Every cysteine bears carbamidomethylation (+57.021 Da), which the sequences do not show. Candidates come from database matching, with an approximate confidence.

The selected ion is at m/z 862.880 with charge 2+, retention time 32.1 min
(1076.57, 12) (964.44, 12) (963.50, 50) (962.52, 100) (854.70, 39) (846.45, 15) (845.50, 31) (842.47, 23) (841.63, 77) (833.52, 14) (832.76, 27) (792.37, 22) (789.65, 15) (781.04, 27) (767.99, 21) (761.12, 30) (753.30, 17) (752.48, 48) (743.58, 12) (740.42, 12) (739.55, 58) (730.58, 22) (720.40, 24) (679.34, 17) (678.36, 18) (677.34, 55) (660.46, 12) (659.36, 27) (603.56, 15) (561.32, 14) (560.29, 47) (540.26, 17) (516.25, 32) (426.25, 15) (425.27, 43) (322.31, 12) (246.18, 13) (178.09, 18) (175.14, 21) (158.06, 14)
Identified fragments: y1-NH3+ 158.06, y1+ 175.14, y3+ 425.27, y3+ iso1 426.25, y4+ 540.26, y9++ 560.29, y5-H2O+ 659.36, y5-H2O+ iso1 660.46, y5+ 677.34, y5+ iso1 678.36, y13++ 761.12, y14++ 789.65, y6+ 792.37, y8+ 962.52, y8+ iso1 963.50
Ranked matches:
#1 FGPGSCR[Deamidated]GLDHDYSR (prob. 85%)
Modified residues: citrullination on R7
Intensity explained: 44%

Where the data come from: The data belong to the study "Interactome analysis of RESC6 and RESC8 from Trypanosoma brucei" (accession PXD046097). Sample species: Trypanosoma brucei. Experimental condition: strain: procyclic form 29-13; material: mitochondrial extract; extract: streptavidin pulldown of biotinylated proteins; genotype: RESC6-TurboID, RESC14 RNAi. Proteolysis: trypsin. Fragmentation was carried out by HCD, with Orbitrap Fusion Lumos as the instrument. Fragment masses are of low resolution, good to about 0.5 m/z.